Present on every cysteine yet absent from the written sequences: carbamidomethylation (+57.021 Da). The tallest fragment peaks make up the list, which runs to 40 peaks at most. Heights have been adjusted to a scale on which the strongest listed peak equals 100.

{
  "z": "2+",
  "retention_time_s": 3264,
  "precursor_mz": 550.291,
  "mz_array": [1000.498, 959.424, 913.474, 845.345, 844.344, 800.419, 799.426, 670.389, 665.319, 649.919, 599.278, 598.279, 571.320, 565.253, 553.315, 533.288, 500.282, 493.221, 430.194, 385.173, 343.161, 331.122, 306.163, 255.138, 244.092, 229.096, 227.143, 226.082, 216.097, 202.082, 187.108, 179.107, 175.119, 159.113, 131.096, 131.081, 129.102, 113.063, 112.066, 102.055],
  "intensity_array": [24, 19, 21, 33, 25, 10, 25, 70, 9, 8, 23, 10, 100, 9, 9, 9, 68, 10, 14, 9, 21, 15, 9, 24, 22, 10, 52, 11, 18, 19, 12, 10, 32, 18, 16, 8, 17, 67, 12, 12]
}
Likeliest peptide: VSNEVAPVER
Confidence in the match: very high, 99%
Alternative assignments: n/a
PTMs: none
Backbone bonds with an ion: 7 of 9
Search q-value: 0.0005
Protein: Calcyclin-binding protein (LOC112281930, A0A7I4DH69)
Protein positions: 84-93
Organism: Physcomitrium patens
Neutral mass: 1098.567 Da
Annotated peaks:
* 571.32 = y5
* 670.39 = y6
* 500.28 = y4
* 175.12 = y1
* 799.43 = y7
* 1000.50 = y9
* 244.09 = int NE
* 913.47 = y8
* 343.16 = int NEV
* 202.08 = int SN
* 159.11 = a2
* 216.10 = int NE-CO
* 331.12 = int SNE
* 430.19 = b4
* 102.06 = immonium E
* 187.11 = b2
* 226.08 = int NE-H2O

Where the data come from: Sample: Physcomitrium patens. Recorded for this sample: material: protonema; treatment: low light; mixed genotypes: wild type background (plastid roGFP2 sensor line) and gr1 knockout. Peptides were generated by digestion with trypsin. Spectra from Q Exactive, fragmentation method HCD.